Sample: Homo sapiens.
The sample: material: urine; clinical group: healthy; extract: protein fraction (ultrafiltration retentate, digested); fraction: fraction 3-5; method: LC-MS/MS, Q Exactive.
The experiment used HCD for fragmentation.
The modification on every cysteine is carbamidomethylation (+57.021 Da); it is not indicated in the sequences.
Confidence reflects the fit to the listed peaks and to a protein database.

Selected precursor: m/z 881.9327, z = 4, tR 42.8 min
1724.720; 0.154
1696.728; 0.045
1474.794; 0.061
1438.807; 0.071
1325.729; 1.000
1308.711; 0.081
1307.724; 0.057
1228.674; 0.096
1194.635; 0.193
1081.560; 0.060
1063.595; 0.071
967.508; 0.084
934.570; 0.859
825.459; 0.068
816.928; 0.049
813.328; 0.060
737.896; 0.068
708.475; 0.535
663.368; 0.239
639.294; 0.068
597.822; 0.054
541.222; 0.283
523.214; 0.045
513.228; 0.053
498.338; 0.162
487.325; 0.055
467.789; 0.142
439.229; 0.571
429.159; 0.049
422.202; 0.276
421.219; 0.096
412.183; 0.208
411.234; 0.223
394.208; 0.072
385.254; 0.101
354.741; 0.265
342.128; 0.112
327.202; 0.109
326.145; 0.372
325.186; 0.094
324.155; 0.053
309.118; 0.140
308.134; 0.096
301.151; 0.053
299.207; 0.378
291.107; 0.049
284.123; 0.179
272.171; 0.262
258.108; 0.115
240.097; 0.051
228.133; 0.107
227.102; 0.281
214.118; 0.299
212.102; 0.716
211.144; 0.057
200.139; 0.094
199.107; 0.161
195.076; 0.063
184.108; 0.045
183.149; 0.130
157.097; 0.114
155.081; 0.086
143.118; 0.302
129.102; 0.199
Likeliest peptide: GVGIPEDSIFTM[Oxidation]ADRGECVPGEQEPEPILIPR (0.90)
Elemental formula: C152H242N40O52S2
Monoisotopic mass: 3523.6963 Da
Error: +1.5 ppm
Observed mass: 3523.702 Da
Fragment matches: 129.102 a2 | 157.097 b2 | 214.118 b3 | 272.171 y2 | 284.123 int(PGE) | 299.207 a4 | 324.155 int(PEP) | 327.202 b4 | 342.128 int(PED) | 354.741 y6++ | 385.254 y3 | 412.183 int(PGEQ) | 429.159 int(PEDS) | 467.789 y8++ | 498.338 y4 | 541.222 int(PGEQE) | 708.475 y6 | 737.896 y13++ | 934.570 y8 | 1474.794 y13